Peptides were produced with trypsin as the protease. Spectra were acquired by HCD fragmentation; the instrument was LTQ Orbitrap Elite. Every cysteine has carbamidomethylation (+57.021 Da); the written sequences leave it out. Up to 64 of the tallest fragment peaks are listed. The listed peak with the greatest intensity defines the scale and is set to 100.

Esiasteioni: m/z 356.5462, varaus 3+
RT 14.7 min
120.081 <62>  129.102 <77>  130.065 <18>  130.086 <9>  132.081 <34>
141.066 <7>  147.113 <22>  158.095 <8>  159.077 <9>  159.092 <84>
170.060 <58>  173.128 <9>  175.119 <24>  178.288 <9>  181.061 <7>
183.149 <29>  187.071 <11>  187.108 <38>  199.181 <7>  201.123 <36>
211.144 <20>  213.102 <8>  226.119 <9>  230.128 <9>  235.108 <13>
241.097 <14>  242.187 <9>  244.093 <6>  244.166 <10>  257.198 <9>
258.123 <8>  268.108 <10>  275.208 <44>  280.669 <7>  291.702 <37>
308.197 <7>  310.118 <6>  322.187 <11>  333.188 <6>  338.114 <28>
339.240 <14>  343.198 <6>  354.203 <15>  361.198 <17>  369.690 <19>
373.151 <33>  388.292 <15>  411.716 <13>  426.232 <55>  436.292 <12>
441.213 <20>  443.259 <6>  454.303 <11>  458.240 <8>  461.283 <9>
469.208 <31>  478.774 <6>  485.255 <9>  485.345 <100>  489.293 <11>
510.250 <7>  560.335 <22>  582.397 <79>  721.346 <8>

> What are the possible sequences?
- WADLPPIKK | near certain

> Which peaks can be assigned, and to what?
m/z 129.102: y1-H2O
m/z 130.086: y1-NH3
m/z 147.113: y1
m/z 159.092: W immonium
m/z 230.128: a2
m/z 257.198: y2-H2O
m/z 258.123: b2
m/z 275.208: y2
m/z 291.702: y5^2
m/z 308.197: internal-LPP
m/z 339.240: internal-PIK
m/z 373.151: b3
m/z 388.292: y3
m/z 436.292: internal-PPIK
m/z 485.345: y4
m/z 582.397: y5

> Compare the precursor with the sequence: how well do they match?
Calculated m/z: 356.5464; error: -0.7 ppm.